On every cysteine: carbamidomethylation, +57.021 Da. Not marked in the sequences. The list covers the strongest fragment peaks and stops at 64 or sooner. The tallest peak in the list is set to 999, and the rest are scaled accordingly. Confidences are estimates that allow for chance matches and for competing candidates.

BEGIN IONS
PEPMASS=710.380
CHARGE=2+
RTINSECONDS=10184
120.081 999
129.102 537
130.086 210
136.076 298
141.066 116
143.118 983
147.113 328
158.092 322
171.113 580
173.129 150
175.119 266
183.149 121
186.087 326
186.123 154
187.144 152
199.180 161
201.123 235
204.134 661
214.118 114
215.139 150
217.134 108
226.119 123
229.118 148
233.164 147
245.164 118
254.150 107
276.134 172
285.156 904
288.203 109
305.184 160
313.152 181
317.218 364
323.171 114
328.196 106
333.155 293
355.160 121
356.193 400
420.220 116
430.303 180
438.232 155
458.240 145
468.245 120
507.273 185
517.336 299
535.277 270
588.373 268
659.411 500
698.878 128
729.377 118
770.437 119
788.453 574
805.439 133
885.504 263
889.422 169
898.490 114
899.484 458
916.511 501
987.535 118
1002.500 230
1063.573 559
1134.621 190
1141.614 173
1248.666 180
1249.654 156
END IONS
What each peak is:
147.113  y1
204.134  y2
317.218  y3
430.303  y4
517.336  y5
588.373  y6
659.411  y7
788.453  y8
916.511  y9
1063.573  y10
1134.621  y11
1248.666  y12
171.113  b2
285.156  b3
356.193  b4
129.102  y1-H2O
130.086  y1-NH3
186.123  y2-H2O
770.437  y8-H2O
899.484  y9-NH3
143.118  a2
328.196  a4
158.092  int. NA-CO
173.129  int. SL-CO
186.087  int. NA
201.123  int. SL
214.118  int. VN
276.134  int. FQ
333.155  int. NAF
120.081  immonium F
Match: AVNAFQEAASLLGK at M+1
ID confidence: 0.90
Elemental formula: C63H103N17O20; Share of listed intensity explained: 69%; Observed mass: 1418.745 Da (M+1 peak); Stretches of unproven order: A1-V2

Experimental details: Origin (species): Homo sapiens. Conditions of this sample: run type: fraction series; strain: HEK293; material: cells; dose: 250 µg peptide; fraction: 05. Fragmentation type: HCD.